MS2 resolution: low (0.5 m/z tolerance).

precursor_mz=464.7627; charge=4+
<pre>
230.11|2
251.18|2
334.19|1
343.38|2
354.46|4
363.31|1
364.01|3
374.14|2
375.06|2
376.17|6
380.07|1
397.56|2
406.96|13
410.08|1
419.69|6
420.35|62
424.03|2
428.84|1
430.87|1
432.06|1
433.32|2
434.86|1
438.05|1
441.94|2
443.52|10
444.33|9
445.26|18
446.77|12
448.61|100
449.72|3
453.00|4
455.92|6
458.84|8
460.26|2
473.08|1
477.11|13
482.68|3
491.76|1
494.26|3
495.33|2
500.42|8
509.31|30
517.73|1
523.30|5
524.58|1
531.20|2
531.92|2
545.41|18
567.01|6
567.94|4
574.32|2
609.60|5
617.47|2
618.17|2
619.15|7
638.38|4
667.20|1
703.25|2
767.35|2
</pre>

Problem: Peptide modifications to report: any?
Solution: Yes, it is modified: a TMT 6/10/11-plex tag on the N-terminus, a TMT 6/10/11-plex tag on K1, oxidation on M8 and a TMT 6/10/11-plex tag on K9.

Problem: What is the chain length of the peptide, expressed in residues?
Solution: A total of 9 residues.

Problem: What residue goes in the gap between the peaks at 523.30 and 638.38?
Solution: Gap of 115.08 observed, consistent with residue mass 115.03 for aspartate (D).

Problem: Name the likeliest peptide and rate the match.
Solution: [+229.1629]-K[+229.1629]HDLHEDM[+15.9949]K[+229.1629]
Assignment confidence: 99%

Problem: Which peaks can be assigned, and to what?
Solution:
  376.17 y1
  406.96 b6^3
  420.35 b3^2
  445.26 b7^3
  453.00 y5^2
  477.11 b4^2
  500.42 y6-H2O^2
  509.31 y6^2
  523.30 y2
  545.41 b5^2
  567.01 y7^2
  638.38 y3
  767.35 y4

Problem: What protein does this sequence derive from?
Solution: ATP-dependent RNA helicase DOB1 (MTR4, P47047), residues 856 to 864.

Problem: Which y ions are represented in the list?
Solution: y1, y2, y3, y4, y5, y6 and y7.